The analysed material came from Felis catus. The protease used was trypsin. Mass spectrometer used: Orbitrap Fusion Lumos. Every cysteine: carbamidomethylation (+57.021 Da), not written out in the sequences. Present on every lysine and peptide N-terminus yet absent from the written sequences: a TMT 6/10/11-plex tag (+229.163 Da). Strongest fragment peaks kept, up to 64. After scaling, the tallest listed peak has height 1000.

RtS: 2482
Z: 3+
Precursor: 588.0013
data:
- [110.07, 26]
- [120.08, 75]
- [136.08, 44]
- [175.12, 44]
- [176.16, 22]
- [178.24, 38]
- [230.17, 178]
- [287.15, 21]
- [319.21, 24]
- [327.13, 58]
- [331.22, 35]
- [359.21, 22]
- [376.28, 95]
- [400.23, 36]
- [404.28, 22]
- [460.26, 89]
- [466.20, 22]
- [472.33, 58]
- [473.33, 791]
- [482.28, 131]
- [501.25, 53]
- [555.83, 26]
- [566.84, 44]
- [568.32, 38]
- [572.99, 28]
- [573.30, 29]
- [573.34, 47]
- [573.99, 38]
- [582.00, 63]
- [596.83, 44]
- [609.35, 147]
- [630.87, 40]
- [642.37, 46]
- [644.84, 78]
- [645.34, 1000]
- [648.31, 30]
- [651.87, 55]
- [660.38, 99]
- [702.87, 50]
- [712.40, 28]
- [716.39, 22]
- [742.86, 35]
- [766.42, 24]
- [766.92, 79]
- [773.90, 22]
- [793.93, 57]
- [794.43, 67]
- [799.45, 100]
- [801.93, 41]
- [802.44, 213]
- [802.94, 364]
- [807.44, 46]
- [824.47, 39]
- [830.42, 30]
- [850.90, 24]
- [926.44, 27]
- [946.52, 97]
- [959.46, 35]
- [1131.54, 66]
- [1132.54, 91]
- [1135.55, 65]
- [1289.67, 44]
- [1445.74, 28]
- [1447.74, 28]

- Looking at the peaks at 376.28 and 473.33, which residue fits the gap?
  The spacing of 97.05 matches proline (P), whose residue mass is 97.05.

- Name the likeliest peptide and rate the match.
  1. TEISFRPNDPK (high)

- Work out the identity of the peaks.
  376.28 is y1, 473.33 is y2, 799.45 is y5, 400.23 is y5++, 651.87 is y9++, 716.39 is y10++, 331.22 is b1, 460.26 is b2, 573.34 is b3, 660.38 is b4, 807.44 is b5, 482.28 is b6++, 1289.67 is b9, 645.34 is b9++, 642.37 is b4-H2O, 946.52 is b6-NH3, 582.00 is parent-H2O+++, 327.13 is PND internal, 120.08 is imm F, 230.17 is whole tag